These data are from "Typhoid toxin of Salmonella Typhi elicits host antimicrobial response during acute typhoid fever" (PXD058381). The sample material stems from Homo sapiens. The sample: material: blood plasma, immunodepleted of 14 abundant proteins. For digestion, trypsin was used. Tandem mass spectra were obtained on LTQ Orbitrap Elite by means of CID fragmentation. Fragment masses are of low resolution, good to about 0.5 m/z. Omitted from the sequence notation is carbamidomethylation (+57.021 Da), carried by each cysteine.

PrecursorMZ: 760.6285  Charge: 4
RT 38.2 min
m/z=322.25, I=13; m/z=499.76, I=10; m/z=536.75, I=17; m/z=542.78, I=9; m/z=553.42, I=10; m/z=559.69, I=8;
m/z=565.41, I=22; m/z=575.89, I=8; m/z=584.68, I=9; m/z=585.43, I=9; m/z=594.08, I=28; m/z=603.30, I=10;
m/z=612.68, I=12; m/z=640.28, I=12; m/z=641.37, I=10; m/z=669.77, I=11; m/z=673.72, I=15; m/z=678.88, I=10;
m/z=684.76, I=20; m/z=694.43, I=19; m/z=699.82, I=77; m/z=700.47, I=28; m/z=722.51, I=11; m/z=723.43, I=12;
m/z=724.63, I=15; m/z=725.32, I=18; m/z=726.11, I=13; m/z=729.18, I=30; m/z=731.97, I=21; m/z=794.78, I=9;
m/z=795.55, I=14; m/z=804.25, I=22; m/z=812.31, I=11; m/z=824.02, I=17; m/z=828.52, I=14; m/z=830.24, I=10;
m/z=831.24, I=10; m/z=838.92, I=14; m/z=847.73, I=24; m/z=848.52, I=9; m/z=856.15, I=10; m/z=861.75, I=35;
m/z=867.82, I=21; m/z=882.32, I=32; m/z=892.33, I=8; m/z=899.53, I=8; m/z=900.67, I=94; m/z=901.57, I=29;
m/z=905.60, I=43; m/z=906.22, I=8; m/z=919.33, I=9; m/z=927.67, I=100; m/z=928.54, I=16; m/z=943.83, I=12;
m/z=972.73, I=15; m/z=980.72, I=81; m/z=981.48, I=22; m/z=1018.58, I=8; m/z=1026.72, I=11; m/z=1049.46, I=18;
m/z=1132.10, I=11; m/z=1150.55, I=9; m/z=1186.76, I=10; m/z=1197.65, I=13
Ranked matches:
  KGHVLFRPTVSQQQSCPTCSTSLLNGH: 0.90
Mods: only the fixed ones
Molecular formula: C128H207N41O41S2
Monoisotopic mass: 3038.4815 Da
Share of listed intensity explained: 28%
Backbone bonds with an ion: 8 of 26
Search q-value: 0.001
Protein: Inter-alpha-trypsin inhibitor heavy chain H1 (ITIH1, P19827)
Protein positions: 229-255
Taxon: Homo sapiens
Observed mass: 3038.485 Da
Cleavage: one end was not made by the enzyme
Peak annotations: 553.42 [y(5)], 640.28 [y(6)], 828.52 [y(8)], 804.25 [b(14)++], 847.73 [b(15)++], 927.67 [b(16)++], 1026.72 [b(18)++], 905.60 [b(24)+++], 723.43 [y(7)-H2O], 1018.58 [b(9)-H2O], 900.67 [y(16)-H2O++ or y(24)-H2O+++]